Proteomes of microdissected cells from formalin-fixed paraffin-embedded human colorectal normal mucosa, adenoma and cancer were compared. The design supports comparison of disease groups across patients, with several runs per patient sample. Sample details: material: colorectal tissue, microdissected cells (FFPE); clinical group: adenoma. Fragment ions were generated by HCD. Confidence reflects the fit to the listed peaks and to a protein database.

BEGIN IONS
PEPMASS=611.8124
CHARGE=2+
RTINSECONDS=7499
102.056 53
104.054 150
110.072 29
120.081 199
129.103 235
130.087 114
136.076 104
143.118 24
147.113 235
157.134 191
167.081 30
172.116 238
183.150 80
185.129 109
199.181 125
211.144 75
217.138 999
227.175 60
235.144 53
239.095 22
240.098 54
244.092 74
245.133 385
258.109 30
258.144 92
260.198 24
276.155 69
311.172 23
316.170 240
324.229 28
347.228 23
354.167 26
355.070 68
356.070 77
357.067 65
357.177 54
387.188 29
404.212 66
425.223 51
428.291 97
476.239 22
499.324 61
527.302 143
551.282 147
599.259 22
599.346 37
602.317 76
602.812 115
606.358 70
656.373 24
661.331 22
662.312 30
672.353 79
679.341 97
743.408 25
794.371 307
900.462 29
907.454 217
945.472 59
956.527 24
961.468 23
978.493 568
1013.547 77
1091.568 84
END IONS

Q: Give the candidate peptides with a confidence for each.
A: MLALDQFQEK (firm)

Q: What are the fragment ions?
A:
  102.056 Imm-E
  104.054 Imm-M
  120.081 Imm-F
  129.103 y1-H2O
  130.087 y1-NH3
  147.113 y1
  157.134 int LA-CO
  185.129 int LA
  217.138 a2
  240.098 int QE-H2O
  244.092 int DQ
  245.133 b2
  258.109 int QE
  258.144 y2-H2O
  276.155 y2
  316.170 b3
  357.177 int LDQ
  387.188 y3-NH3
  404.212 y3
  551.282 y4
  602.812 precursor-H2O++
  661.331 y5-H2O
  662.312 y5-NH3
  679.341 y5
  794.371 y6
  907.454 y7
  961.468 y8-NH3
  978.493 y8
  1091.568 y9

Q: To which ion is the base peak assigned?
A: Assignment for m/z 217.138: a2, i.e. the first 2 residues (ML), charge 1+, minus CO.

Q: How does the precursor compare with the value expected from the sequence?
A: Theoretical m/z = 611.8105, thus error = +3.2 ppm.